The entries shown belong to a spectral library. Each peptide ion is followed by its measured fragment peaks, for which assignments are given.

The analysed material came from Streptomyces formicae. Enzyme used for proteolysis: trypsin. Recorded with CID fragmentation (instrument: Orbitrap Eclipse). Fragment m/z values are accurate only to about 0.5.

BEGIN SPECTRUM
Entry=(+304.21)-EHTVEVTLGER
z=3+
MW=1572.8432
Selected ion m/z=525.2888
mass       Int.       Annotation
--------------------------------
272.1      11
286.1      28
313.7      23
314.6      28
322.7      10
327.7      80
328.1      18
336.6      124        b3^2
337.1      21
361.2      73         y3
363.2      46
364.2      27
372.1      17
377.2      99         b4-H2O^2
377.7      17
386.2      51         b4^2
434.2      21         b1
441.7      48         b5-H2O^2
450.2      10
450.7      139        b5^2
451.3      36
474.2      38         y4
486.3      16
491.3      38         b6-H2O^2
500.2      79         b6^2
500.7      22
502.3      11
511.2      23
513.4      78
519.4      999        precursor-H2O^3
520.1      14
532.9      15
541.8      81         b7-H2O^2
542.3      14
550.7      26
571.3      52
575.4      107        y5
576.3      24         y5 M+1
598.3      42         b8-H2O^2
598.8      12
607.4      18
674.4      81         y6
675.3      19         y6 M+1
691.3      18
700.3      12
700.8      12
709.8      15
710.1      10
803.4      191        y7
804.4      48         y7 M+1
902.5      51         y8
903.5      16         y8 M+1
END SPECTRUM
Confidence: firm

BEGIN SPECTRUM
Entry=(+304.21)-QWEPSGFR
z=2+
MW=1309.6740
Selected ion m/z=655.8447
mass       Int.       Annotation
--------------------------------
305.2      75         y2-NH3
322.2      41         y2
362.2      29         y3-NH3
365.7      28
374.7      124
375.2      112
375.7      57
379.1      35         y3
388.2      39
389.3      36
405.2      27
433.2      341        b1
434.2      39         b1 M+1
451.3      201
452.2      42
491.2      28
546.4      230        y5-NH3
547.4      41         y5-NH3 M+1
562.9      35
563.3      941        y5
564.2      66         y5 M+1
564.5      43
580.3      110
581.2      41
581.8      28
589.7      29
603.2      47
605.8      65
617.3      42
619.0      91
619.4      107        b2
620.3      40         b2 M+1
620.6      46
622.6      42
629.1      71
629.5      166
634.6      56
638.1      62
638.5      39
646.8      195        precursor-H2O^2
647.4      279
686.0      40
688.8      56
692.4      93         y6
693.4      64
694.5      48
704.3      29
720.3      62         a3
720.7      29
723.8      53
747.4      65
748.0      39
748.3      999        b3
748.9      44
749.4      126
759.2      29
764.5      51
818.4      65
818.9      44
819.5      38
820.0      31
859.5      26
871.5      28
877.4      30
878.4      375        y7
879.3      44         y7 M+1
882.4      35
882.8      104
883.4      257
883.9      270
884.4      62
904.3      40
932.4      52         b5
935.9      46
936.5      81
936.9      44
989.5      68         b6
1006.4     65
1078.5     41
1079.6     37
1080.7     37
1081.6     132
1133.5     27
1136.6     171        b7
1137.5     45         b7 M+1
1138.5     41
1149.3     40
1149.6     171
1150.5     639
1151.0     27
1151.5     244
1152.6     256
1153.6     663
1154.5     372
1155.6     597
1156.6     330
1157.6     50
1179.6     50
1181.6     47
1182.5     27
END SPECTRUM
Confidence: firm

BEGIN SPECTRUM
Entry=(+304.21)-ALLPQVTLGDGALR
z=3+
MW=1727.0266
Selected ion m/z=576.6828
mass       Int.       Annotation
--------------------------------
226.1      38
288.2      32         y2
325.2      19
332.2      11
350.2      11
355.1      43
359.2      20
382.2      11
401.7      26         y8^2
402.2      12
405.2      11
414.3      108        b5^2
414.9      28
416.2      88         y4
417.2      11         y4 M+1
418.2      12
425.3      13
426.2      12
433.2      16
442.2      12
449.8      23
451.3      89         y9^2
463.2      13
463.8      271        b6^2
464.4      70
489.6      92
490.4      13
492.1      14
505.3      396        b7-H2O^2
505.9      71
514.5      397        b7^2
522.1      95
524.3      56
531.3      113        y5
541.4      111
554.8      50         y11-H2O^2
558.3      58
558.8      144
561.4      63
561.9      999        b8-H2O^2
562.5      379
563.8      281        y11^2
564.5      168
567.8      151
588.3      760        y6
589.3      175        y6 M+1
599.4      85         b9^2
599.9      52
601.4      14
602.4      362        b3
603.4      72         b3 M+1
605.9      26
606.4      12
630.6      19
647.2      19
654.3      11
656.8      18
685.4      38         b11^2
686.1      20
701.4      135        y7
702.3      39         y7 M+1
720.4      26
720.9      89         b12^2
721.4      38
728.1      11
755.5      27
756.2      13
777.4      63         b13^2
778.0      47
783.5      10
784.3      26
785.5      17
786.4      14
786.9      16
802.4      189        y8
803.4      61         y8 M+1
821.4      15
827.5      73         b5
828.5      14         b5 M+1
859.5      10
901.5      38         y9
902.5      15         y9 M+1
926.6      36         b6
927.5      13         b6 M+1
1009.6     20
END SPECTRUM
Confidence: firm

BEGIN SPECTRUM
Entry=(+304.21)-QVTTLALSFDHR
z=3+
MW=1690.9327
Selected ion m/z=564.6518
mass       Int.       Annotation
--------------------------------
175.1      28         y1
294.1      34
308.1      33
312.2      367        y2
317.2      52
322.3      47
331.1      105
331.6      26
349.6      389
350.2      51
358.2      29
358.7      454
359.2      57
367.7      77
387.7      207        y6^2 or y10^3
388.2      45
393.2      60
397.2      35
414.2      45
414.9      125
415.2      806
415.7      205
423.2      121        y7^2
423.6      79
424.2      495
424.7      112
427.2      147        y3
433.3      90         b1
443.2      50
443.7      77
450.7      50
451.3      268
452.7      397
459.8      999        b6^2
460.3      148
478.3      179
479.7      159        y8^2
483.3      49
506.3      224
508.4      136
509.7      63
513.8      261
514.3      105        b2-H2O
516.4      120        b7^2
522.3      74
532.3      132        b2
547.0      56
548.3      138
548.8      90
550.8      97         b8-H2O^2
552.6      270
553.0      108
555.8      92
558.6      69
574.3      303        y4
575.2      58         y4 M+1
576.7      100
579.4      125
612.5      35
615.3      29
621.3      249        y11-H2O^2
621.8      63
623.3      294
624.3      40
633.5      146        b3 or b9^2
643.3      60         y5-H2O
661.3      988        y5
662.4      227        y5 M+1
666.4      159
667.3      28
677.1      56
690.4      35
716.4      307        b4-H2O
717.3      51         b4-H2O M+1
734.4      424        b4
735.4      92         b4 M+1
736.4      73
737.3      34
756.5      34
759.4      101        b11^2
759.9      65
766.5      28
767.9      29
768.3      63
768.8      44
769.3      52
774.4      667        y6
775.3      180        y6 M+1
827.4      37
829.4      30
845.4      552        y7
846.4      135        y7 M+1
847.5      158        b5
848.5      43         b5 M+1
918.6      357        b6
919.5      72         b6 M+1
919.8      27
955.5      26
958.5      78         y8
1031.6     81         b7
END SPECTRUM
Confidence: firm

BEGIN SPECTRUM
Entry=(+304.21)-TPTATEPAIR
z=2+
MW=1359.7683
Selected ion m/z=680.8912
mass       Int.       Annotation
--------------------------------
305.1      34
323.2      10
334.3      23
362.2      116
378.3      71         a1
379.7      11
388.2      28
405.3      16
406.3      499        b1
407.1      22         b1 M+1
438.2      10
439.3      82         y4-NH3
444.3      19
451.2      11
456.3      642        y4
457.3      48         y4 M+1
469.3      11
501.9      12
544.2      12
545.3      15
551.2      19
567.1      11
576.6      11
583.3      10
585.3      21         y5
585.9      11
592.7      10
596.3      10
604.4      42         b3
628.5      383
633.1      28
644.4      34
645.0      28
645.9      394
654.5      38
655.0      63
656.8      30
658.9      386
659.6      56
659.9      32
660.3      32
663.1      241
664.2      28
666.1      28
668.8      56
671.9      490        precursor-H2O^2
689.9      30
699.0      45
726.4      10
738.8      12
757.5      22         y7
758.5      14
776.4      35         b5
816.5      14
817.4      14
861.4      19
877.5      26         a6
878.6      12
887.5      53         b6-H2O
904.6      17
905.1      10
905.5      629        b6
906.4      80         b6 M+1
933.4      18
933.8      11
937.5      21         y9-H2O
941.0      13
943.4      12
954.4      12
955.5      999        y9
956.5      167        y9 M+1
1056.5     40
1057.3     11
1073.5     59         b8
1128.5     20
1129.5     22
1131.6     63
1158.6     19
1162.5     10
1182.6     16
1183.6     17
1186.3     16
1186.7     112        b9
1187.6     17         b9 M+1
1188.4     16
1199.6     172
1200.3     34
1200.6     452
1201.2     14
1201.6     115
1202.6     119
1203.6     413
1204.6     189
1205.6     166
1206.6     123
1207.7     11
1229.6     16
1230.6     14
1231.7     20
1232.6     13
END SPECTRUM
Confidence: firm